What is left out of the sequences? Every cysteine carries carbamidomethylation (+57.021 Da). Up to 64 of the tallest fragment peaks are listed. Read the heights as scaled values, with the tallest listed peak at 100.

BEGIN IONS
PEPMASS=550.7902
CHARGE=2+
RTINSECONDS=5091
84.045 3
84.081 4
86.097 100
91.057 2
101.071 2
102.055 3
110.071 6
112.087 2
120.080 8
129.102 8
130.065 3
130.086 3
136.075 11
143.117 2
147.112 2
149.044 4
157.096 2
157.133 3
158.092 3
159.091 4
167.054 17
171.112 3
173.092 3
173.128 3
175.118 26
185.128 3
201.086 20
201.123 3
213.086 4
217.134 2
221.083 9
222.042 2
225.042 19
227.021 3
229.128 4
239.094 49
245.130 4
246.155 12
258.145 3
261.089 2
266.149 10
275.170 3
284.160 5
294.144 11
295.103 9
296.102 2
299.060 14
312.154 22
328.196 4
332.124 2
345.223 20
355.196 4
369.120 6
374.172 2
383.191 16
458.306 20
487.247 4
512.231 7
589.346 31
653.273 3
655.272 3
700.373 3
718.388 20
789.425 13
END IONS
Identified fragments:
m/z 175.118: y1
m/z 246.155: y2
m/z 345.223: y3
m/z 458.306: y4
m/z 589.346: y5
m/z 718.388: y6
m/z 789.425: y7
m/z 312.154: b3
m/z 383.191: b4
m/z 512.231: b5
m/z 158.092: y1-NH3
m/z 229.128: y2-NH3
m/z 328.196: y3-NH3
m/z 700.373: y6-H2O
m/z 294.144: b3-H2O
m/z 84.045: a1
m/z 284.160: a3
m/z 355.196: a4
m/z 143.117: internal VA-CO
m/z 157.133: internal LA-CO
m/z 171.112: internal VA
m/z 173.092: internal AE-CO
m/z 173.128: internal SL-CO
m/z 185.128: internal LA
m/z 201.086: internal AE
m/z 201.123: internal SL
m/z 217.134: internal MI-CO
m/z 245.130: internal MI
m/z 261.089: internal EM
m/z 332.124: internal AEM
m/z 374.172: internal EMI
m/z 86.097: immonium L/I
m/z 101.071: immonium Q
m/z 102.055: immonium E
m/z 112.087: immonium R-NH3
Proposed sequence: [Gln->pyro-Glu]-QSLAEMIVAR (prob. 99%)
Modifications: cyclisation to pyroglutamate on the N-terminus
Chemical formula: C47H81N13O15S
Precursor error: -3.4 ppm
From protein: Tyrosine--tRNA ligase (tyrS, A0A0K2GCB0)
Location: 285-294
Taxon: Nitrospira moscoviensis
Precursor neutral mass: 1099.566 Da
Residues the ladder does not order: Q1-L3

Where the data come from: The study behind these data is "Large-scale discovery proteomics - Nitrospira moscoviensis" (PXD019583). Sampled organism(s): Nitrospira moscoviensis. Recorded for this sample: run type: fraction series; strain: M-1; genome: NZ_CP011801.1; material: cells; medium: NOB mineral salts medium with nitrite; setting: membrane bioreactor, steady state; extract: soluble protein fraction, high pH reversed-phase fractionated; fraction: high pH fraction 6. The peptides result from digestion with trypsin. The measurements were made on Q Exactive.